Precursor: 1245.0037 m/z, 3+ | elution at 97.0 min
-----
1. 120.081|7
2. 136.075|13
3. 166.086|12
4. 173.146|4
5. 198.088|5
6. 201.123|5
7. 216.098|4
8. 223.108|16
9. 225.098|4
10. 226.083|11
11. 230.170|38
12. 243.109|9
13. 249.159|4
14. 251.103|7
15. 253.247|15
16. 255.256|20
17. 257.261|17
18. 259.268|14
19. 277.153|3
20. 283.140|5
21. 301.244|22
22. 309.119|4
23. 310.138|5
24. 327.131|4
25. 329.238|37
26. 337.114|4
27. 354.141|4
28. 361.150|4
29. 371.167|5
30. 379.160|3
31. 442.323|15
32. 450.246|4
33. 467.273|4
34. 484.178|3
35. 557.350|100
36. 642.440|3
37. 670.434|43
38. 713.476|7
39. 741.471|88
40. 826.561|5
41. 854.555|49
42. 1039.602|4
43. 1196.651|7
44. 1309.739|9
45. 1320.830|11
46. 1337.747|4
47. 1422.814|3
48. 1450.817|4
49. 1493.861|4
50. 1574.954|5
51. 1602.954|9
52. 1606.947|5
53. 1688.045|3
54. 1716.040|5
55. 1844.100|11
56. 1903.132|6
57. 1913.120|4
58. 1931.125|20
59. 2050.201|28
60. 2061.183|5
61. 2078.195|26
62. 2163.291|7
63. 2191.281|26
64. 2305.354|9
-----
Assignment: [TMT6plex]-VLDLAIPVNRPGQLQSFLLSGNQNQQSYLSGF (confidence 0.99)
Formula: C165[13C]4H267N44[15N]O50; Calculated mass: 3731.9838 Da; Precursor mass error: +1.5 ppm; Backbone bonds with an ion: 16 of 31; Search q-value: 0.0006; Observed mass: 3731.989 Da; Cleavage: one end was not made by the enzyme; Order not shown by the fragments: P7-R10, P11-Q13, L19-L29
Fragment ions: {"120.081": "F immonium", "136.075": "Y immonium", "166.086": "y1", "198.088": "QS-H2O internal", "201.123": "LS internal", "216.098": "QS internal", "223.108": "y2", "230.170": "intact tag", "243.109": "NQ internal", "249.159": "YL-CO internal", "251.103": "SY internal", "277.153": "YL internal", "283.140": "PGQ internal", "301.244": "a1", "310.138": "y3", "329.238": "b1", "361.150": "QSY-H2O internal", "371.167": "QNQ internal", "379.160": "QSY internal", "442.323": "b2", "467.273": "PVNR internal", "557.350": "b3", "642.440": "a4", "670.434": "b4", "713.476": "a5", "741.471": "b5", "826.561": "a6", "854.555": "b6", "1039.602": "b17²⁺", "1320.830": "b10", "1574.954": "a13", "1602.954": "b13", "1688.045": "a14", "1716.040": "b14", "1844.100": "b15", "1903.132": "a16", "1913.120": "b16-H2O", "1931.125": "b16", "2050.201": "a17", "2061.183": "b17-NH3", "2078.195": "b17", "2163.291": "a18", "2191.281": "b18"}

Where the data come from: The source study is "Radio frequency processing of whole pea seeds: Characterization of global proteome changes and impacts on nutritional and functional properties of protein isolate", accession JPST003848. Source organism: Lathyrus oleraceus subsp. oleraceus. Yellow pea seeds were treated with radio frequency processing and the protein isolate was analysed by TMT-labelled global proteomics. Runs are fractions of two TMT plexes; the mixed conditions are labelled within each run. The sample: material: seed protein isolate. The digesting enzyme was trypsin. The measurements were made on Q Exactive.